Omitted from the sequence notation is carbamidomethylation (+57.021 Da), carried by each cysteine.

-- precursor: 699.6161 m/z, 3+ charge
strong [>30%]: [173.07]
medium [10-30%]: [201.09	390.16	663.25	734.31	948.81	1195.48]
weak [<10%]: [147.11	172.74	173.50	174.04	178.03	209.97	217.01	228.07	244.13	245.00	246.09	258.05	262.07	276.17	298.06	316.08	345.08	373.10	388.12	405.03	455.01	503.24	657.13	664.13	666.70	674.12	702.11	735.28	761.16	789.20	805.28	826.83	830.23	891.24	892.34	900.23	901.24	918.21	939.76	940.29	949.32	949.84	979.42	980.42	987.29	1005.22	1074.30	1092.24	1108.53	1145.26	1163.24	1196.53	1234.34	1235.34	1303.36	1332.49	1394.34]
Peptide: SLDECCHSESSAACLNEK
Posterior probability: 99%
Molecular formula: C80H129N25O35S3; Intensity explained: 64%; Bonds covered: 15 of 17; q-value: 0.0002; Neutral mass: 2095.826 Da
Ions assigned: {"y1": 147.11, "y2": 276.17, "y3": 390.16, "y4": 503.24, "y5": 663.25, "y6": 734.31, "y7": 805.28, "y8": 892.34, "y9": 979.42, "y10": 1108.53, "y11": 1195.48, "y12": 1332.49, "y12²⁺": 666.70, "y14²⁺": 826.83, "y15²⁺": 891.24, "y16²⁺": 948.81, "b2": 201.09, "b3": 316.08, "y2-H2O": 258.05, "y3-NH3": 373.10, "b3-H2O": 298.06, "a2": 173.07, "y5 M+1": 664.13, "y6 M+1": 735.28, "y9 M+1": 980.42, "y11 M+1": 1196.53}

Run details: Proteins were subjected to digestion with trypsin. The spectra were recorded with HCD fragmentation. MS2 resolution: low (0.5 m/z tolerance).